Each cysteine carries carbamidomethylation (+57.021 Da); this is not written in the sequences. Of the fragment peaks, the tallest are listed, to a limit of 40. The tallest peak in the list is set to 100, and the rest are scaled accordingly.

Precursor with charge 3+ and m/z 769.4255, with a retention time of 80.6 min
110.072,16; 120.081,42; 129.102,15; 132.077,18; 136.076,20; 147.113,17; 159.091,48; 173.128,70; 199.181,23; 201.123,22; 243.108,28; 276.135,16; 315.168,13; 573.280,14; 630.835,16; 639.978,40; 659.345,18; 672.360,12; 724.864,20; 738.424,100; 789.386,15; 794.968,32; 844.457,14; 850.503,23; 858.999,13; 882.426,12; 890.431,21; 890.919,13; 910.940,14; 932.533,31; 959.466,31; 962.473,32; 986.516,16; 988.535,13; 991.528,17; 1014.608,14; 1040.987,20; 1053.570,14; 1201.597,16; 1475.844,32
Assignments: 110.072 Imm-H, 120.081 Imm-F, 129.102 y(1)-H2O, 136.076 Imm-Y, 147.113 y(1), 173.128 a(2), 201.123 b(2), 243.108 internal-NQ, 276.135 internal-QF, 315.168 b(3), 738.424 y(12)^2, 794.968 y(13)^2, 858.999 y(14)^2, 932.533 y(15)^2, 1014.608 y(8), 1053.570 y(17)^2, 1475.844 y(12)
Sequences that fit:
* SLNQFQIPVQHYLHELVIK (high, 90%)
PTMs: none | Precursor mass error: -1.6 ppm | Bond coverage: 8 of 18 | Protein match: Regulator of MON1-CCZ1 complex (Rmc1, Q8VC42) | Organism: Mus musculus | Residues whose order the peaks leave open: S1-L2, P8-H11, Y12-I18

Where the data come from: The origin of the sample is Mus musculus. The protease used was trypsin. Fragment spectra were generated by HCD and measured on Orbitrap Exploris 480.